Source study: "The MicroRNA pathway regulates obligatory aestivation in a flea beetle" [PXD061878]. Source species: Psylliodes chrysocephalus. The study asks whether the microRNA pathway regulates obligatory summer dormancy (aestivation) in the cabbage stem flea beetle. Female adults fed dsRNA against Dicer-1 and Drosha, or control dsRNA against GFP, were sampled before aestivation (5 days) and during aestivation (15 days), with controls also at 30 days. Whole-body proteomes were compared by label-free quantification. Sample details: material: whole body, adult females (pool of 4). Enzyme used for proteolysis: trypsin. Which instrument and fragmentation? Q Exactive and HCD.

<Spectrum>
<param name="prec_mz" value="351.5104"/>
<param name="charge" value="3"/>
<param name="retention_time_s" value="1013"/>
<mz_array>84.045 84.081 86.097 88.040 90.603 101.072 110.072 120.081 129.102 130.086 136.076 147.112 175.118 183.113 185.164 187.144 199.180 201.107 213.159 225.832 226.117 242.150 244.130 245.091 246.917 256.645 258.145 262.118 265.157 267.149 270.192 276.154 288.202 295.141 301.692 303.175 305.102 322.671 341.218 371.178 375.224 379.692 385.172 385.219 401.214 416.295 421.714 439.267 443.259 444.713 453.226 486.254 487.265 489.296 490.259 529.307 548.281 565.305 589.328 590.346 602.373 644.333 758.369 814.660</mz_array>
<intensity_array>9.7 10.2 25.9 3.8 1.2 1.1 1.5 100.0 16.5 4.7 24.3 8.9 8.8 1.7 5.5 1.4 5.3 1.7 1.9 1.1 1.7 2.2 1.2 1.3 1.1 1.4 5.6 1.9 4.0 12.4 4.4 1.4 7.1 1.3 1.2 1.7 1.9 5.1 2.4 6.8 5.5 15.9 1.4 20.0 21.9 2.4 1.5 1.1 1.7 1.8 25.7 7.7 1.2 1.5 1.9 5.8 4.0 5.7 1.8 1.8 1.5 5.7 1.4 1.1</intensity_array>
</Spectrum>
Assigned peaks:
y(1) +R	175.12
y(3) +PE	401.21
y(3)++	201.11
y(4) +K	529.31
y(4)++	265.16
y(5) +D	644.33
y(5)++	322.67
y(6) +N	758.37
y(6)++	379.69
y(7)++ +F	453.23
b(2) +FF	295.14
y(4)-NH3++	256.65
y(6)-NH3++	371.18
y(7)-NH3++	444.71
a(2)	267.15
int. DK	244.13
int. FN	262.12
imm. E-H2O	84.05
imm. K-NH3	84.08
imm. D	88.04
imm. F	120.08
Potential peptides:
  FFNDKPER (confident)
Elemental formula: C48H69N13O14 | Calculated monoisotopic mass: 1051.5087 Da | Precursor error: +0.6 ppm | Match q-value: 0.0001 | Source protein: non-specific serine/threonine protein kinase (PSYICH_LOCUS4557, A0A9P0CR31) | Residues: 4403-4410 | Organism: Psylliodes chrysocephalus | Precursor neutral mass: 1051.509 Da | Residues the ladder does not order: P6-E7